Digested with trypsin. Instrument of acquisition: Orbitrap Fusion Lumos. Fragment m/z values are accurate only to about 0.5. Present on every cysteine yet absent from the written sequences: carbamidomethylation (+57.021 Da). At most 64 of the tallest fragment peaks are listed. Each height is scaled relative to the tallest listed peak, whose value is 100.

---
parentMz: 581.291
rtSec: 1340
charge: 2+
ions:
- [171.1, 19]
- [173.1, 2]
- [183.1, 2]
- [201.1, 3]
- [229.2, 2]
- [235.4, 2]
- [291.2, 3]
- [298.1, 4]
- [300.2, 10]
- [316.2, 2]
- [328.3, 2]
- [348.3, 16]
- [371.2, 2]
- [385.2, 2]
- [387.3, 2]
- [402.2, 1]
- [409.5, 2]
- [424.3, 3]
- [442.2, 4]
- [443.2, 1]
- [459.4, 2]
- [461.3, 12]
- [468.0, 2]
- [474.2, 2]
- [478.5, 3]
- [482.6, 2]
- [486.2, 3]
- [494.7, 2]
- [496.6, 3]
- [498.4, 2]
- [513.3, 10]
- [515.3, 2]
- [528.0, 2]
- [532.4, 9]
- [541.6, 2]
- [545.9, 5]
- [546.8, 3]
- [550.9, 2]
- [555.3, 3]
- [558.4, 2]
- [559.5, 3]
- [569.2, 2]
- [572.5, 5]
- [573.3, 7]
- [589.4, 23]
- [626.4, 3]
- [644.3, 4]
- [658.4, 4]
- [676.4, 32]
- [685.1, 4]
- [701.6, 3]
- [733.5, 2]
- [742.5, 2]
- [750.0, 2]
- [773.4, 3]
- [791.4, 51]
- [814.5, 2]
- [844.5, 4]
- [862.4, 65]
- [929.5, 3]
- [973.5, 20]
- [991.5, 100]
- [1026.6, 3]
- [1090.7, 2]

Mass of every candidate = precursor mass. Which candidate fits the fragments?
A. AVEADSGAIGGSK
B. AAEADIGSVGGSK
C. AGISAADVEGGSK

Answer: A, AVEADSGAIGGSK.

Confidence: very high, 99%
Fragment annotation: {"y3": 291.2, "y4": 348.3, "y5": 461.3, "y6": 532.4, "y7": 589.4, "y8": 676.4, "y9": 791.4, "y10": 862.4, "y11": 991.5, "y12^2": 545.9, "b2": 171.1, "b3": 300.2, "b4": 371.2, "b5": 486.2, "b6": 573.3, "b9": 814.5, "y8-H2O": 658.4, "y9-H2O": 773.4, "y10-H2O": 844.5, "y11-H2O": 973.5, "b6-H2O": 555.3}